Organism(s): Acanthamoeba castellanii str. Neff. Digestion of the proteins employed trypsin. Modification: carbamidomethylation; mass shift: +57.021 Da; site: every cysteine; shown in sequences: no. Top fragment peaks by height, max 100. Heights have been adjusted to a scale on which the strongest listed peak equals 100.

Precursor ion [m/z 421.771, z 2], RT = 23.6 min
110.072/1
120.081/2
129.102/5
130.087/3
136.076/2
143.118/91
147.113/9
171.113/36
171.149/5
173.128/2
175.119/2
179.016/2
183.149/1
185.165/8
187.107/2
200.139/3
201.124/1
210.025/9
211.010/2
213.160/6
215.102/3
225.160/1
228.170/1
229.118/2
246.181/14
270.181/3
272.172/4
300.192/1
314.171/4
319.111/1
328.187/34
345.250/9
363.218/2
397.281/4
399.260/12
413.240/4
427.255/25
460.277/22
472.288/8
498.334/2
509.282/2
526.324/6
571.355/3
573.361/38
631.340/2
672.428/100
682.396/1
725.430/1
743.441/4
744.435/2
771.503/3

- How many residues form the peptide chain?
  The peptide is 8 residues long.

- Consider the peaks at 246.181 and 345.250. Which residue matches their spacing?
  Measured gap 99.069 versus residue mass 99.068: a match to valine (V).

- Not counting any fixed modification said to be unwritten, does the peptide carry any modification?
  No.

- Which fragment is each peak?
  147.113 y1 +K, 246.181 y2 +V, 345.250 y3 +V, 460.277 y4 +D, 573.361 y5 +I, 672.428 y6 +V, 771.503 y7 +V, 171.113 b2 +AV, 270.181 b3 +V, 129.102 y1-H2O, 130.087 y1-NH3, 228.170 y2-H2O, 143.118 a2, 185.165 internal VI-CO, 187.107 internal DV-CO, 201.124 internal ID-CO, 213.160 internal VI, 215.102 internal DV, 229.118 internal ID, 314.171 internal DVV, 328.187 internal VID, 427.255 internal VVID

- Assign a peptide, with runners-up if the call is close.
  AVVIDVVK (0.99)

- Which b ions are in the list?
  b2 and b3.

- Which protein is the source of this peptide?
  60S ribosomal protein L27a, putative (ACA1_376690, L8HGC7), residues 130 to 137.

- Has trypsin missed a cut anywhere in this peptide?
  Count: 0.